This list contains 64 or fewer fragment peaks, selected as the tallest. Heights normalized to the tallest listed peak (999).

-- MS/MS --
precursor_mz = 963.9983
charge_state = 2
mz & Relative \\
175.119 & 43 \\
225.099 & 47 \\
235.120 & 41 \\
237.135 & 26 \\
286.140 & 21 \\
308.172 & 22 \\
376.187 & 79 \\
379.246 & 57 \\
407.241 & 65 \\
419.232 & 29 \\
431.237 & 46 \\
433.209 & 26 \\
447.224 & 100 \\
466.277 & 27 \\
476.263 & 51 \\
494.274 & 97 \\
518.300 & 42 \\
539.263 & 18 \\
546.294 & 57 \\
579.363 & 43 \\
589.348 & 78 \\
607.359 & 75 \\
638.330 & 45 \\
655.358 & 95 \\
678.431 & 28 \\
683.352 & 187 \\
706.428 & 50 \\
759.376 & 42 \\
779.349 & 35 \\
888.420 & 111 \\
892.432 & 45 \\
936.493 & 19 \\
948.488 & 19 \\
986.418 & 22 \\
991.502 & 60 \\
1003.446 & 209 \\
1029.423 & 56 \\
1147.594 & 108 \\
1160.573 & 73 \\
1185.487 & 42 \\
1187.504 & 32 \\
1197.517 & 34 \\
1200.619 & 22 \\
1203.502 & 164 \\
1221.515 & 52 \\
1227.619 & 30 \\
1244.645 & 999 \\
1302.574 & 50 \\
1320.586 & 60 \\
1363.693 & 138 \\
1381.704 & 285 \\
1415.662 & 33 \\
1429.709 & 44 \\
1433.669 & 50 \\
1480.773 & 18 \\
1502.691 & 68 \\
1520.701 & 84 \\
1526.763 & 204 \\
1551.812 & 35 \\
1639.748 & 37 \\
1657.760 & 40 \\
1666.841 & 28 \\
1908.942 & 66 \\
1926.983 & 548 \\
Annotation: 175.119 (y1) | 779.349 (y7) | 892.432 (y8) | 991.502 (y9) | 1147.594 (y11) | 1244.645 (y12) | 1381.704 (y13) | 1480.773 (y14) | 1551.812 (y15) | 1666.841 (y16) | 376.187 (b3) | 447.224 (b4) | 546.294 (b5) | 683.352 (b6) | 936.493 (b9) | 1227.619 (y12-NH3) | 1363.693 (y13-H2O) | 419.232 (a4) | 518.300 (a5) | 655.358 (a6) | 1926.983 (prec) | 235.120 (internal HP) | 237.135 (internal VH) | 286.140 (internal DAV) | 308.172 (internal AVH)
Peptide call: FLDAVHPGVVINC(+57.02)AGTTR (confidence 0.99)
Mods: carbamidomethylation on C13; Calculated monoisotopic mass: 1925.9782 Da; Mass error: +2.0 ppm; Share of listed intensity explained: 57%; Bonds covered: 10 of 17; Source protein: dTDP-6-deoxy-L-talose 4-dehydrogenase (NAD(P)(+)) (tal1, A0ABY3YZP2); Location: 54-71; Residues the ladder does not order: F1-L2, G8-V9, N12-T17

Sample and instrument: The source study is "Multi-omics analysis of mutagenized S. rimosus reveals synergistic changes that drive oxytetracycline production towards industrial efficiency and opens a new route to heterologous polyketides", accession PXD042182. Source organism: Streptomyces rimosus subsp. rimosus. The sample: material: cells. Proteins were proteolysed with trypsin. Instrument = Q Exactive HF. Peaks come from MaxQuant's processed lists, in which most multiply charged fragments are given as 1+.